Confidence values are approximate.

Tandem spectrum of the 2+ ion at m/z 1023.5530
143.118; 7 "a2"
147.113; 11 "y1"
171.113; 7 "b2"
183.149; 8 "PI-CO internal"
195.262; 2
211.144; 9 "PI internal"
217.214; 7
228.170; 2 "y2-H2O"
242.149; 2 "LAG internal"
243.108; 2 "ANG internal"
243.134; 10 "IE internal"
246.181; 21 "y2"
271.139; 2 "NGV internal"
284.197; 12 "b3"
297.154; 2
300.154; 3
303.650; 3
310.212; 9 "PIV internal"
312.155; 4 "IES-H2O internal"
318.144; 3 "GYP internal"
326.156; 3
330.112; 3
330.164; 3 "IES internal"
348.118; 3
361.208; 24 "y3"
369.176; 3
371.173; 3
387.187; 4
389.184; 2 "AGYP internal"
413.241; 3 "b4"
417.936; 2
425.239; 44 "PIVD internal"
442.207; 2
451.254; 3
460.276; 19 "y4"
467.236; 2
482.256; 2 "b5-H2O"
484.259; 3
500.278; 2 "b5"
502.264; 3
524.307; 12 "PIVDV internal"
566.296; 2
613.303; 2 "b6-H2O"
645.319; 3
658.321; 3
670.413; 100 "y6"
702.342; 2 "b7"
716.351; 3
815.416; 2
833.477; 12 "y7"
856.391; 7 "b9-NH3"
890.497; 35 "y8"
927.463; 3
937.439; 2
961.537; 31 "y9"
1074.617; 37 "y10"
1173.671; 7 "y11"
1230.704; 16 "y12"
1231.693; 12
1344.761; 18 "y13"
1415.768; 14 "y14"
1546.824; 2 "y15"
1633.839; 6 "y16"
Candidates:
1. GLIESMANGVLAGYPIVDVK [0.99]
Calculated monoisotopic mass: 2045.0867 Da | Precursor error: +2.3 ppm | Matched intensity: 86% | Species: Streptococcus mutans | Observed mass: 2045.091 Da | Residues whose order the peaks leave open: G1-L2, P15-I16

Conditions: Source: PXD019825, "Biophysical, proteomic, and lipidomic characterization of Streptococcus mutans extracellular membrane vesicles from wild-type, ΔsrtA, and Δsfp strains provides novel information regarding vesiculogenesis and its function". Sample source (organism): Streptococcus mutans serotype C. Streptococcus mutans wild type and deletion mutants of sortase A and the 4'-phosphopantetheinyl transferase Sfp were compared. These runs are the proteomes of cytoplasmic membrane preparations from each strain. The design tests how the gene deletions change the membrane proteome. Experimental condition: material: cytoplasmic membrane; medium: Terleckyj defined medium; genotype: sfp deletion. Protein digestion was performed with trypsin. Data were collected on Q Exactive HF.